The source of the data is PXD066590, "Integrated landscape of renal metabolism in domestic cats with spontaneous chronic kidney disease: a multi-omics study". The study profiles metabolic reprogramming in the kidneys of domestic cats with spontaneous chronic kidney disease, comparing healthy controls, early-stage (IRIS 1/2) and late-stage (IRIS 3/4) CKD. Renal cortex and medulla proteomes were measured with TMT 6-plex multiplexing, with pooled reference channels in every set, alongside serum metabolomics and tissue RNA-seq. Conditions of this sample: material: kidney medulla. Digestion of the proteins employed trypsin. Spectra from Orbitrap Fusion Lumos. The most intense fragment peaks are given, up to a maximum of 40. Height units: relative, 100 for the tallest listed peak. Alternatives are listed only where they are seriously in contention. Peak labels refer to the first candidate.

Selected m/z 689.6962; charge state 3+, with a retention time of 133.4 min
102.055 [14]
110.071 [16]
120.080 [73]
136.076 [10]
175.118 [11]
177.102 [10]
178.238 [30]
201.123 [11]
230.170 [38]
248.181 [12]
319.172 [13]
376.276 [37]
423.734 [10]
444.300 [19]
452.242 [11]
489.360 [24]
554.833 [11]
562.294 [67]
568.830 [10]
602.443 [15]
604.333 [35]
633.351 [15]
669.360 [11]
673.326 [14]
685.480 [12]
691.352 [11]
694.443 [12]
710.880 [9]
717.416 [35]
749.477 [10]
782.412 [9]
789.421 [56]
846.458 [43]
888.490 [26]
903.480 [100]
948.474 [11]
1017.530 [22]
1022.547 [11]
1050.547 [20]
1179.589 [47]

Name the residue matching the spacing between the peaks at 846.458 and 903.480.
Delta = 57.022; match: glycine (G) (residue mass 57.021).

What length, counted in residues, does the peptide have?
Length: 17 residues.

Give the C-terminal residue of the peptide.
The residue is arginine (R).

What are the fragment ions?
175.118 (y1 +R); 319.172 (y3 +GS); 562.294 (y6 +GSV); 789.421 (y8 +VQ); 888.490 (y9 +V); 1017.530 (y10 +E); 444.300 (b2 +(tmt)-IT); 604.333 (b3 +C(cam)); 717.416 (b4 +L); 846.458 (b5 +E); 903.480 (b6 +G); 1050.547 (b7 +F); 1179.589 (b8 +E); 673.326 (y7-17); 1022.547 (a7); 102.055 (imm E); 120.080 (imm F); 230.170 (cleaved tag)

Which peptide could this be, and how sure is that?
(tmt)-ITC(cam)LEGFEVVQGSVGSR
How sure: secure
Could also be: -

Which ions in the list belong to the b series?
b2, b3, b4, b5, b6, b7 and b8.

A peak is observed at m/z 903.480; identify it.
You are looking at b6 at m/z 903.480, which corresponds to the first 6 residues (ITCLEG), charge 1+.